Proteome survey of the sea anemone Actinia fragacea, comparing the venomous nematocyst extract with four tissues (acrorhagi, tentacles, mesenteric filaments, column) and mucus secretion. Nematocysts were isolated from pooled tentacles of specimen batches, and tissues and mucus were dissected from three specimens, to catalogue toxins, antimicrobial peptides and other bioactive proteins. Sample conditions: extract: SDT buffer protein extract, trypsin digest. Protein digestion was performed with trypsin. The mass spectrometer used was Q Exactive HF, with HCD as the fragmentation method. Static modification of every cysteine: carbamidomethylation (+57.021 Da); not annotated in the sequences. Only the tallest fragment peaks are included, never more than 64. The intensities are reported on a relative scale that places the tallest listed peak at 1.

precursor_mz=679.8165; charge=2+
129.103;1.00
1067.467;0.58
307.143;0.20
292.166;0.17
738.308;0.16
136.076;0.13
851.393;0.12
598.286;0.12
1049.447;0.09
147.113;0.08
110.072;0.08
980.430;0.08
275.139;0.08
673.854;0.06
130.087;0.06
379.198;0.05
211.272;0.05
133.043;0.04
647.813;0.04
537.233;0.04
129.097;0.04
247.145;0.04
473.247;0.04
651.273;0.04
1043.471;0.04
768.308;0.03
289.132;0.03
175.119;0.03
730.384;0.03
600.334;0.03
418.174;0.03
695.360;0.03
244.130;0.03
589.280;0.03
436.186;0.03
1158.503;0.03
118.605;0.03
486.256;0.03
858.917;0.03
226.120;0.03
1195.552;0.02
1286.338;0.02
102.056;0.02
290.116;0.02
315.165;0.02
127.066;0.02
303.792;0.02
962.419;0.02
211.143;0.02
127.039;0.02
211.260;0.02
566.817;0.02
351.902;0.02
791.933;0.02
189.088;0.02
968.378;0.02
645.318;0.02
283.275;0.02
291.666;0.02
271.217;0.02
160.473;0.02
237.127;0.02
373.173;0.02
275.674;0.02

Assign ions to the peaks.
147.113,y1 +K
307.143,y2 +C
436.186,y3 +E
537.233,y4 +T
651.273,y5 +N
738.308,y6 +S
851.393,y7 +L
980.430,y8 +E
1067.467,y9 +S
1195.552,y10 +K
598.286,y10++
292.166,b2 +YK
379.198,b3 +S
129.103,y1-H2O
130.087,y1-NH3
289.132,y2-H2O
290.116,y2-NH3
418.174,y3-H2O
962.419,y8-H2O
1049.447,y9-H2O
589.280,y10-H2O++
275.139,b2-NH3
315.165,LSN internal
102.056,imm. E
133.043,imm. C(cam)
136.076,imm. Y

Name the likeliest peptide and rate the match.
- YKSELSNTECK, very high

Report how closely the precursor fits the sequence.
The theoretical value, m/z 679.8165, yields a relative error of 0.0 ppm.

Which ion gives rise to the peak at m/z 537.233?
m/z 537.233 is labelled y4, which refers to the last 4 residues (TECK), charge 1+.

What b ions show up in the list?
b2 and b3.

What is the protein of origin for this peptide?
receptor protein-tyrosine kinase (LOC116296531, A0A6P8HVI3, Actinia tenebrosa), residues 274 to 284.